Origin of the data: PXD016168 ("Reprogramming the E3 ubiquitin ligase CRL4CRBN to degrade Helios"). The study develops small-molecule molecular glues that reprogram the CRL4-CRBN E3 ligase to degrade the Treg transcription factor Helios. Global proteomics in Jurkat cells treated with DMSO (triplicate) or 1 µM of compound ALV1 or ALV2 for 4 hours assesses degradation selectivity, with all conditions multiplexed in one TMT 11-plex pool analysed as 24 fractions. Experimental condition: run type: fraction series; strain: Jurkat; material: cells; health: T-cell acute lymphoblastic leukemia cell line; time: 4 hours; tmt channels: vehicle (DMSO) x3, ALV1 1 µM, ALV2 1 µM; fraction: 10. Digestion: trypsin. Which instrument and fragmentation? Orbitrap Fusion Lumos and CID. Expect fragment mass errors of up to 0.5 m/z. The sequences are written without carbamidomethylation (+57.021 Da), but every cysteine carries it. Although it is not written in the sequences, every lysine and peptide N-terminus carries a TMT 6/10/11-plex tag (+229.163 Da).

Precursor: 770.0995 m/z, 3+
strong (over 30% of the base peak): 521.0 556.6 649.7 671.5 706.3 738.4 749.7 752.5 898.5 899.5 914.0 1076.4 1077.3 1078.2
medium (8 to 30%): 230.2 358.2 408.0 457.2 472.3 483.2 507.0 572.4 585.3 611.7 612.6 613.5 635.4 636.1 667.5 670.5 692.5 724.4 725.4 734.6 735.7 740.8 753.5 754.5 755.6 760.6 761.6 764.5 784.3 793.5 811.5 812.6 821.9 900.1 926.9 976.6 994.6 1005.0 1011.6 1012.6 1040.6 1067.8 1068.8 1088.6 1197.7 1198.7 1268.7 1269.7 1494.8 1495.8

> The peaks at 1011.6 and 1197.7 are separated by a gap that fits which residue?
Between the peaks lies a gap of 186.1, matching tryptophan (W), for which the residue mass is 186.1.

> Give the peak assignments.
y_5	483.2
y_7 +PS	667.5
y_8 +G	724.4
y_9 +S	811.5
y_10 +S	898.5
y_11 +L	1011.6
y_12 +W	1197.7
y_13 +A	1268.7
y_15 +PE	1494.8
y_16++ +K	926.9
b_1 +Q	358.2
b_2 +V	457.2
b_3++ +K	408.0
b_5 +PE	1040.6
b_5++	521.0
b_6++ +A	556.6
b_7++ +W	649.7
b_9++ +LS	749.7
b_11++ +SG	821.9
b_13++ +PS	914.0
b_17++	1067.8
b_11-H2O++	812.6
b_8++ or y_8-H2O	706.3
y_8 13C	725.4
y_10 13C	899.5

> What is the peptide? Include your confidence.
QVKPEAWLSSGPSPGPGR (prob. 0.99)

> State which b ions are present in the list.
b1, b2, b3, b5, b6, b7, b9, b11, b13 and b17.

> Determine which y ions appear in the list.
y5, y7, y8, y9, y10, y11, y12, y13, y15 and y16.

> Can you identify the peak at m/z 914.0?
At m/z 914.0 the ion is b_13++, which denotes the first 13 residues (QVKPEAWLSSGPS), charge 2+.